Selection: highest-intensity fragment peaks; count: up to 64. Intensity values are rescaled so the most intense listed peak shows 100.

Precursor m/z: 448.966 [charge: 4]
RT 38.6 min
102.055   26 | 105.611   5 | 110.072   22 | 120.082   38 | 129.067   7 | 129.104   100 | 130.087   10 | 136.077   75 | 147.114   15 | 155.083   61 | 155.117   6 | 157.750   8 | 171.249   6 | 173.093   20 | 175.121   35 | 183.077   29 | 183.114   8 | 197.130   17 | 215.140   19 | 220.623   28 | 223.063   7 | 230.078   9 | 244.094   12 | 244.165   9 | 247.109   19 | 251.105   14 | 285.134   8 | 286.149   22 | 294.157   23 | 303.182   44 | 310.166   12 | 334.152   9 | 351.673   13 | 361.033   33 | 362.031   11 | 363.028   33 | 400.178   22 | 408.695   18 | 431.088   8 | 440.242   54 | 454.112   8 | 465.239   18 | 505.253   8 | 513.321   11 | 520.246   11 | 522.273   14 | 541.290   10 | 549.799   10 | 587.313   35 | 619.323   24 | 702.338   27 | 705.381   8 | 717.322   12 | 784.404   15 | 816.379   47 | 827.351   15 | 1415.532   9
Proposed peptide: EAEYKNEINDFHQR (very strong, 99%)
Calculated monoisotopic mass: 1791.8176 Da
Matched intensity: 53%
Bonds covered: 7 of 13
Precursor neutral mass: 1791.835 Da
Fragment ions: 102.055 -> a1 | 110.072 -> imm(H) | 120.082 -> imm(F) | 136.077 -> imm(Y) | 173.093 -> a2 | 175.121 -> y1 | 183.077 -> b2-H2O | 220.623 -> y3++ | 230.078 -> int. ND | 244.094 -> int. NE | 286.149 -> y2-NH3 | 294.157 -> y4++ | 303.182 -> y2 | 351.673 -> y5++ | 400.178 -> y6-NH3++ | 408.695 -> y6++ | 440.242 -> y3 | 465.239 -> y7++ | 587.313 -> y4 | 702.338 -> y5 | 717.322 -> b6-H2O | 816.379 -> y6

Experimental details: Cleavage enzyme: trypsin. Which instrument and fragmentation? Orbitrap Fusion Lumos and HCD.